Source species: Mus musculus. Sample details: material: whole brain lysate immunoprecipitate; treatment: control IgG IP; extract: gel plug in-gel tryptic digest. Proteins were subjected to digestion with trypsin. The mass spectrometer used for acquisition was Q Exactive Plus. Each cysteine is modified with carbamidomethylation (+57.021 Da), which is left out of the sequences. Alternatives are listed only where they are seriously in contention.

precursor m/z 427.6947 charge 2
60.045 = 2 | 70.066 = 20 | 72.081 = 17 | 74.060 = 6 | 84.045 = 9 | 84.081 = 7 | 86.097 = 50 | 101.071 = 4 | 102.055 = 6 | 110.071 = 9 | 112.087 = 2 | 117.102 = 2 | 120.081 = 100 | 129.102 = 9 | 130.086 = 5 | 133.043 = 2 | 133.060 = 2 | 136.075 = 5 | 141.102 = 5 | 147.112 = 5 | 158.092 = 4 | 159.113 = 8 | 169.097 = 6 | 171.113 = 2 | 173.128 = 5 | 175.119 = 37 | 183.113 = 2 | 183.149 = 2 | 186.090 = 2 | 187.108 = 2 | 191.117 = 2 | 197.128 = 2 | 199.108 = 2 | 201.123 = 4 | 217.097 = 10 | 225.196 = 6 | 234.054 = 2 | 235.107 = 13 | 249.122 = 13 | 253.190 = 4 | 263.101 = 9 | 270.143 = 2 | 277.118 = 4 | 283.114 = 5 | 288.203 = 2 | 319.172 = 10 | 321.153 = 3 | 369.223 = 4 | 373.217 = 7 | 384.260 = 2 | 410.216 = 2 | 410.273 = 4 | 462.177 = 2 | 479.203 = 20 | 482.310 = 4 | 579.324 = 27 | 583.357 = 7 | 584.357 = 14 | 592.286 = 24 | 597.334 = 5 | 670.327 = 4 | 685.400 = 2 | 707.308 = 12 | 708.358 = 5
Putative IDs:
- FDLCGSR - firm, 98%
Mods: only the fixed ones
Molecular formula: C35H55N11O12S
Theoretical neutral mass: 853.3752 Da
Explained intensity: 50%
Bonds covered: 5 of 6
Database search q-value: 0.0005
Protein match: Kelch repeat and BTB domain-containing protein 11 (Kbtbd11, Q8BNW9)
Taxon: Mus musculus
Observed mass: 853.375 Da
Order not fixed by the main ion series: G5-S6
Explained peaks:
mz,ion
175.119,y1
319.172,y3
479.203,y4
592.286,y5
707.308,y6
263.101,b2
158.092,y1-NH3
462.177,y4-NH3
235.107,a2
60.045,imm. S
86.097,imm. L/I
112.087,imm. R-NH3
120.081,imm. F
133.043,imm. C(cam)